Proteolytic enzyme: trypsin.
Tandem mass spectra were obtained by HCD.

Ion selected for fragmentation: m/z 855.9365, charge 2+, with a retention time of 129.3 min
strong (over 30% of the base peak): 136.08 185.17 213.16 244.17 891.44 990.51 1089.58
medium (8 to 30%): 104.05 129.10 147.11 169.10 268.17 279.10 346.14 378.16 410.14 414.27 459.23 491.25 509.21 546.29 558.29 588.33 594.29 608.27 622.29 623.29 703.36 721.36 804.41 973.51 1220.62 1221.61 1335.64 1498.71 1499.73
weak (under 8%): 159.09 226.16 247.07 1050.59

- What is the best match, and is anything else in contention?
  {"LVYDMVVSTDSSGLPK": "99%"}

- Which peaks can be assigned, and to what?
    104.05 imm(M)
  129.10 y1-H2O
  136.08 imm(Y)
  147.11 y1
  185.17 a2
  213.16 b2
  226.16 y2-H2O
  244.17 y2
  247.07 DM internal
  268.17 GLP internal
  279.10 YD internal
  346.14 DMV internal
  378.16 VYD internal
  410.14 YDM internal
  414.27 y4
  491.25 b4
  509.21 VYDM internal
  588.33 y6
  594.29 a5
  622.29 b5
  703.36 y7
  721.36 b6
  804.41 y8
  891.44 y9
  990.51 y10
  1089.58 y11
  1220.62 y12
  1335.64 y13
  1498.71 y14

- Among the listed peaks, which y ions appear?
  y1, y2, y4, y6, y7, y8, y9, y10, y11, y12, y13 and y14.